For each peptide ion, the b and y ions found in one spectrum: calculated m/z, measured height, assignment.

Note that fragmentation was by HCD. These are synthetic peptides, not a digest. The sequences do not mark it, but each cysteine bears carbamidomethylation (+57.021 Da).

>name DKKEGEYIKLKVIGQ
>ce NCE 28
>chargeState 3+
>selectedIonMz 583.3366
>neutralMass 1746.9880
- 147.0764, 100 (y1+)
- 204.0979, 9 (y2+)
- 244.1292, 41 (b2+)
- 317.1819, 4 (y3+)
- 372.2242, 6 (b3+)
- 393.2658, 6 (y7++)
- 425.7007, 7 (b7++)
- 482.2427, 6 (b8++)
- 501.2667, 5 (b4+)
- 531.3395, 4 (y9++)
- 546.2902, 15 (b9++)
- 624.3715, 8 (y11++)
- 657.4294, 12 (y6+)
- 666.8797, 6 (b11++)
- 687.3308, 15 (b6+)
- 688.8928, 14 (y12++)
- 716.4139, 13 (b12++)
- 752.9403, 49 (y13++)
- 772.9560, 15 (b13++)
- 785.5244, 9 (y7+)
- 801.4667, 13 (b14++)
- 850.3941, 9 (b7+)

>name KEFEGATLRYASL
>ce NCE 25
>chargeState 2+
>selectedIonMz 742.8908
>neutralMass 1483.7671
- 132.1019, 2 (y1+)
- 219.1339, 26 (y2+)
- 258.1448, 32 (b2+)
- 290.1711, 2 (y3+)
- 405.2133, 27 (b3+)
- 453.2344, 6 (y4+)
- 516.7773, 10 (b9++)
- 534.2559, 40 (b4+)
- 591.2773, 6 (b5+)
- 598.3090, 15 (b10++)
- 609.3355, 22 (y5+)
- 614.3220, 5 (y11++)
- 633.8275, 100 (b11++)
- 662.3144, 21 (b6+)
- 677.3435, 85 (b12++)
- 678.8433, 4 (y12++)
- 722.4196, 20 (y6+)
- 763.3621, 12 (b7+)
- 823.4672, 37 (y7+)
- 876.4462, 9 (b8+)
- 894.5043, 18 (y8+)
- 951.5258, 92 (y9+)
- 1032.5472, 7 (b9+)
- 1080.5684, 36 (y10+)
- 1195.6106, 2 (b10+)
- 1227.6368, 85 (y11+)
- 1266.6477, 4 (b11+)
- 1356.6794, 44 (y12+)

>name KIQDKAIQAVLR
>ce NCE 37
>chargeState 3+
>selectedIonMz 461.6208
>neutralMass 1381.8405
- 175.1190, 42 (y1+)
- 194.1394, 1 (y3++)
- 242.1863, 4 (b2+)
- 288.2030, 21 (y2+)
- 293.6872, 1 (y5++)
- 307.1870, 1 (b5++)
- 342.7056, 4 (b6++)
- 350.2292, 1 (y6++)
- 370.2449, 10 (b3+)
- 385.7478, 4 (y7++)
- 387.2714, 26 (y3+)
- 399.2476, 2 (b7++)
- 449.7953, 8 (y8++)
- 458.3085, 88 (y4+)
- 463.2769, 1 (b8++)
- 485.2718, 16 (b4+)
- 498.7955, 1 (b9++)
- 507.3087, 3 (y9++)
- 571.3380, 4 (y10++)
- 586.3671, 100 (y5+)
- 613.3668, 8 (b5+)
- 627.8801, 4 (y11++)
- 684.4039, 9 (b6+)
- 699.4512, 42 (y6+)
- 770.4883, 39 (y7+)
- 797.4880, 1 (b7+)
- 898.5833, 11 (y8+)
- 996.5837, 2 (b9+)
- 1013.6102, 13 (y9+)
- 1141.6688, 1 (y10+)

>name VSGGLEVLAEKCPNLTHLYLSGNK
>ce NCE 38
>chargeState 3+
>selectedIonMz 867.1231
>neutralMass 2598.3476
- 147.1128, 56 (y1+)
- 187.1077, 56 (b2+)
- 244.1292, 26 (b3+)
- 261.1557, 42 (y2+)
- 301.1506, 54 (b4+)
- 318.1772, 43 (y3+)
- 405.2092, 100 (y4+)
- 518.2933, 63 (y5+)
- 543.2773, 51 (b6+)
- 630.3408, 13 (y11++)
- 642.3457, 11 (b7+)
- 678.8671, 14 (y12++)
- 681.3566, 77 (y6+)
- 758.8824, 15 (y13++)
- 794.4407, 59 (y7+)
- 887.4512, 18 (y15++)
- 931.4996, 57 (y8+)
- 1032.5472, 37 (y9+)
- 1356.7271, 71 (y12+)
- 1516.7577, 26 (y13+)

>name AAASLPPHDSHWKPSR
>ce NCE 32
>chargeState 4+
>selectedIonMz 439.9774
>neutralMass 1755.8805
- 143.0815, 66 (b2+)
- 175.1190, 13 (y1+)
- 214.1186, 10 (b3+)
- 301.1506, 5 (b4+)
- 337.1927, 5 (y5++)
- 359.2037, 50 (y3+)
- 383.8564, 10 (y9+++)
- 416.2074, 18 (y10+++)
- 448.5583, 65 (y11+++)
- 487.2987, 22 (y4+)
- 506.7516, 7 (y8++)
- 575.2811, 48 (y9++)
- 623.8074, 97 (y10++)
- 672.3338, 100 (y11++)
- 810.4370, 3 (y6+)
- 897.4689, 18 (y7+)
- 1012.4959, 17 (y8+)
- 1149.5548, 3 (y9+)
- 1246.6075, 6 (y10+)

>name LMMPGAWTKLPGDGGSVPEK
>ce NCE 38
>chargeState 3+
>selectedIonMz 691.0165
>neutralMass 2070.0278
- 147.1128, 28 (y1+)
- 187.1077, 5 (y3++)
- 245.1318, 68 (b2+)
- 276.1554, 10 (y2+)
- 373.2082, 100 (y3+)
- 471.7300, 12 (y10++)
- 616.3301, 3 (y6+)
- 642.3356, 6 (b12++)
- 673.3515, 14 (y7+)
- 771.4016, 3 (y15++)
- 788.3785, 5 (y8+)
- 845.4000, 10 (y9+)
- 848.4387, 10 (y17++)
- 942.4527, 58 (y10+)
- 1055.5367, 12 (y11+)
- 1183.6317, 6 (y12+)
- 1284.6794, 5 (y13+)

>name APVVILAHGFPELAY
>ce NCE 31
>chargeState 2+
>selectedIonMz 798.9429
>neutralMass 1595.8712
- 169.0972, 35 (b2+)
- 182.0812, 67 (y1+)
- 253.1183, 58 (y2+)
- 268.1656, 50 (b3+)
- 366.2024, 9 (y3+)
- 367.2340, 42 (b4+)
- 429.7634, 6 (b9++)
- 480.3181, 23 (b5+)
- 495.2449, 1 (y4+)
- 503.2976, 15 (b10++)
- 551.8240, 6 (b11++)
- 592.2977, 39 (y5+)
- 593.4021, 17 (b6+)
- 616.3453, 42 (b12++)
- 664.4392, 13 (b7+)
- 672.8873, 7 (b13++)
- 708.4059, 1 (b14++)
- 796.3876, 1 (y7+)
- 801.4981, 15 (b8+)
- 858.5196, 21 (b9+)
- 933.4465, 5 (y8+)
- 1004.4836, 6 (y9+)
- 1005.5880, 100 (b10+)
- 1102.6407, 1 (b11+)
- 1117.5676, 7 (y10+)
- 1230.6517, 11 (y11+)
- 1231.6833, 61 (b12+)
- 1329.7201, 6 (y12+)
- 1344.7675, 18 (b13+)
- 1415.8046, 7 (b14+)
- 1428.7886, 3 (y13+)

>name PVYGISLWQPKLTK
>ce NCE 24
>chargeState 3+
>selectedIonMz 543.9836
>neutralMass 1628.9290
- 147.1128, 4 (y1+)
- 197.1284, 37 (b2+)
- 248.1605, 3 (y2+)
- 293.6998, 5 (y5++)
- 357.7291, 1 (y6++)
- 360.1918, 6 (b3+)
- 361.2445, 2 (y3+)
- 417.2133, 4 (b4+)
- 450.7687, 6 (y7++)
- 489.3395, 1 (y4+)
- 507.3108, 3 (y8++)
- 530.2973, 5 (b5+)
- 550.8268, 11 (y9++)
- 586.3923, 29 (y5+)
- 607.3688, 6 (y10++)
- 617.3293, 5 (b6+)
- 635.3531, 1 (b11++)
- 635.8795, 20 (y11++)
- 691.8952, 1 (b12++)
- 714.4509, 7 (y6+)
- 717.4112, 100 (y12++)
- 730.4134, 6 (b7+)
- 742.4190, 1 (b13++)
- 766.9454, 15 (y13++)
- 900.5302, 8 (y7+)
- 916.4927, 2 (b8+)
- 1013.6143, 2 (y8+)
- 1044.5513, 1 (b9+)
- 1100.6462, 3 (y9+)
- 1270.7518, 1 (y11+)